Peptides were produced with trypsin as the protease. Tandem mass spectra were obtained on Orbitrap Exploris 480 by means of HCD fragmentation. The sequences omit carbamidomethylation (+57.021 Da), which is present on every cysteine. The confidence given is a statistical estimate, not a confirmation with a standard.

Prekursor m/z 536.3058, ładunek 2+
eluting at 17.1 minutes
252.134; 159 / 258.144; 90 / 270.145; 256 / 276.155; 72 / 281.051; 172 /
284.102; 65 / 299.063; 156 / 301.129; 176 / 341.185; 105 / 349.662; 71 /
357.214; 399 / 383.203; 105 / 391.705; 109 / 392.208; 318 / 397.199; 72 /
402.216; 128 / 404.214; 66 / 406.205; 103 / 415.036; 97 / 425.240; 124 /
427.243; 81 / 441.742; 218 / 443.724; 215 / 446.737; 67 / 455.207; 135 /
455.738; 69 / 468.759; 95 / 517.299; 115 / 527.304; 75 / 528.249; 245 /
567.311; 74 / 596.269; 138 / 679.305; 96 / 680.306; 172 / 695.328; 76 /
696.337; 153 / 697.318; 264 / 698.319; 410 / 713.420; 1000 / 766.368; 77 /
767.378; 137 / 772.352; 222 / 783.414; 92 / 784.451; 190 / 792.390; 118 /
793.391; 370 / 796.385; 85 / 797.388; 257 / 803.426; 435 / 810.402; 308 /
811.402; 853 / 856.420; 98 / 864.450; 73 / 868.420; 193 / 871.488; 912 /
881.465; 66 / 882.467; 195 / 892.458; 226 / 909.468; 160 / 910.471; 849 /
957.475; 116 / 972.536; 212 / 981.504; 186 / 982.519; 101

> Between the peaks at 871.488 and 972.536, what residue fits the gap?
They sit 101.048 apart, and that matches threonine (T) (residue mass 101.048).

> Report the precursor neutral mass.
Take the m/z, subtract 1.00728, multiply what remains by 2, and you get 1070.597 Da.

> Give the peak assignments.
404.214 = y4, 517.299 = y5 +L, 713.420 = y7 +PV, 357.214 = y7^2+, 784.451 = y8 +A, 871.488 = y9 +S, 972.536 = y10 +T, 427.243 = y9-H2O^2+, 270.145 = b3-H2O, 341.185 = b4-H2O, 527.304 = precursor-H2O^2+, 425.240 = int. PVLD, 567.311 = int. PVLDAA

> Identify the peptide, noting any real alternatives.
VTSAPVLDAAK 99%

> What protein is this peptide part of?
Acetylglutamate kinase (argB, Q1D264), residues 87 to 97.

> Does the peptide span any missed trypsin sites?
Missed cleavages: none.